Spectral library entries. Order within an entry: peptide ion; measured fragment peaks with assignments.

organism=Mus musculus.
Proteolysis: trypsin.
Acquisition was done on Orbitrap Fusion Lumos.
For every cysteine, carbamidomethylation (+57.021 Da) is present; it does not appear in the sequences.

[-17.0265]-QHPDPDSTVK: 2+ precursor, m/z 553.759
(101.071 35)[Q immonium] (110.071 33)[H immonium] (129.102 117)[y1-H2O] (129.112 21) (130.086 52)[y1-NH3]
(147.113 122)[y1] (154.663 14) (157.097 30) (166.061 27) (168.076 17)
(176.081 31) (178.303 29) (185.092 31)[internal PD-CO] (186.087 18) (204.076 19)
(213.087 82)[internal PD] (221.103 679)[a2] (246.180 44)[y2] (249.098 999)[b2] (263.114 19)
(285.155 26) (300.117 21)[internal PDS] (313.663 15) (323.674 26)[y6 2+] (325.848 18)
(342.176 20) (346.152 22)[b3] (347.228 24)[y3] (382.706 107) (383.157 31)
(401.165 20)[internal PDST] (404.154 19) (425.167 31)[internal PDPD] (429.713 128)[y8 2+] (434.262 121)[y4]
(461.179 208)[b4] (466.242 87) (482.224 28) (500.235 49)[internal PDSTV] (544.761 25)[p-H2O 2+]
(549.278 17) (595.230 23) (613.237 18) (628.331 32)[y6-H2O] (646.341 647)[y6]
(664.198 17) (667.354 88) (673.258 72)[b6] (694.303 40) (712.308 34)
(742.273 34)[b7-H2O] (761.367 100)[y7] (764.401 121) (821.431 171) (825.325 84)
(840.414 24)[y8-H2O] (843.324 90)[b8-H2O] (858.420 914)[y8] (861.331 30)[b8] (932.441 27)
(942.395 45)[b9-H2O] (949.491 26) (960.396 26)[b9] (1028.552 18)
How sure: 99%

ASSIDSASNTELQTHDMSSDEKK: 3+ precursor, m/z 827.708
(110.390 83) (124.773 83) (129.102 352)[y1-H2O] (131.081 176)[a2] (144.559 98)
(147.113 108)[y1] (155.117 105) (159.076 206)[b2] (173.129 516)[internal SI-CO] (178.314 106)
(201.124 201)[internal SI] (210.087 287) (225.878 117) (228.098 859)[b3-H2O] (246.108 138)[b3]
(247.104 161) (256.090 142) (275.208 268)[y2] (286.103 150) (304.113 156)
(310.997 105) (313.187 233) (316.148 140)[internal SID] (341.180 137)[b4-H2O] (360.187 214)
(403.051 120) (403.179 172)[internal SSID] (404.251 242)[y3] (449.169 309) (450.171 522)
(467.178 167) (468.176 184) (553.268 177) (563.252 148) (581.261 296)
(693.334 168)[y6] (810.425 537) (811.405 154) (824.381 165)[y7] (852.523 127)
(881.897 180)[y15 2+] (882.401 256)[y15 2+ isotope] (925.428 613)[y16 2+] (939.403 261)[y8] (952.432 186)[y17-NH3 2+]
(960.941 407)[y17 2+] (1004.454 339)[y18 2+] (1004.952 596)[y18 2+ isotope] (1044.935 135) (1052.964 209)[y19-H2O 2+]
(1053.462 428)[y19-NH3 2+] (1061.963 999)[y19 2+] (1076.468 341)[y9] (1162.531 211) (1177.510 371)[y10]
(1288.566 143)[y11-NH3] (1305.568 143)[y11] (1418.644 217)[y12]
How sure: 99%

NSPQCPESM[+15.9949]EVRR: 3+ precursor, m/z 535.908
(115.050 82) (115.087 49) (129.066 111) (149.045 118) (157.061 222)
(167.082 75) (174.087 445)[a2] (175.119 121)[y1] (195.077 47) (198.124 65)
(202.082 230)[b2] (221.084 83) (223.063 40) (226.118 244) (239.094 39)
(254.113 48) (281.051 518) (295.139 37) (299.062 492) (299.132 40)[b3]
(341.017 71) (359.029 60) (365.203 40)[y6-CH4SO 2+] (380.193 60) (386.149 127)[internal PQC]
(397.203 69)[y6 2+] (415.037 334) (430.290 35)[y3] (441.874 47) (447.551 244)
(448.210 60) (451.230 87) (463.209 98) (468.884 693)[y11 3+] (478.251 267)[y8-CH4SO 2+]
(493.566 60) (497.893 35)[y12 3+] (498.228 40)[y12 3+ isotope] (503.108 184) (510.251 480)[y8 2+]
(514.899 73) (529.907 42)[p-H2O 3+] (530.237 64)[p-NH3 3+] (549.752 40) (558.267 440)[y9-CH4SO 2+]
(581.755 52)[y9-NH3 2+] (590.266 556)[y9 2+] (613.297 35) (613.784 162) (622.297 245)[y10-CH4SO 2+]
(645.290 54)[y10-H2O 2+] (645.785 162)[y10-NH3 2+] (654.296 377)[y10 2+] (662.312 49) (670.823 999)[y11-CH4SO 2+]
(694.309 73)[y11-NH3 2+] (702.822 909)[y11 2+] (719.333 87) (736.330 52) (736.822 36)
(742.329 38) (742.826 39) (746.344 41)[y12 2+] (751.330 136)
How sure: 99%

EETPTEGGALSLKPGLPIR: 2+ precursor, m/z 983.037
(171.112 57)[internal GL] (175.119 91)[y1] (181.096 63)[internal TP-H2O] (199.108 71)[internal TP] (231.096 46)[a2]
(241.081 58)[b2-H2O] (259.092 126)[b2] (282.144 45)[internal TPT-H2O] (300.155 28)[internal TPT] (310.139 91)[internal ETP-H2O]
(328.151 105)[internal ETP] (342.131 67)[b3-H2O] (360.140 37)[b3] (368.230 52)[y3-NH3] (385.170 49)[internal PTEG]
(385.255 218)[y3] (411.182 30) (429.197 26)[internal ETPT] (485.236 31) (495.216 39)
(504.204 31) (513.230 73)[internal PTEGGA] (522.220 36) (540.226 34)[b5-H2O] (555.357 55)[y5]
(598.320 38) (626.314 48) (635.386 33)[y6-NH3] (639.897 77)[y13 2+] (651.263 41)
(652.414 999)[y6] (659.373 72) (669.270 28)[b6-H2O] (687.282 26)[b6] (704.420 67)[y14 2+]
(754.944 59)[y15 2+] (759.936 32) (780.511 210)[y7] (783.313 42)[b8-H2O] (794.471 36)[y16-H2O 2+]
(794.968 45)[y16-H2O 2+ isotope] (803.470 516)[y16 2+] (844.987 35)[y17-H2O 2+] (853.995 125)[y17 2+] (854.346 36)[b9-H2O]
(872.363 39)[b9] (893.592 110)[y8] (894.584 49) (954.521 49) (965.037 34)
(965.522 32) (967.435 25)[b10-H2O] (974.033 102)[p-H2O 2+] (974.522 120)[p-NH3 2+] (980.628 364)[y9]
(1054.465 26)[b11-H2O] (1093.708 230)[y10] (1164.747 96)[y11] (1221.763 153)[y12] (1278.789 464)[y13]
(1389.807 27) (1407.834 116)[y14] (1508.873 98)[y15] (1605.930 160)[y16]
How sure: 99%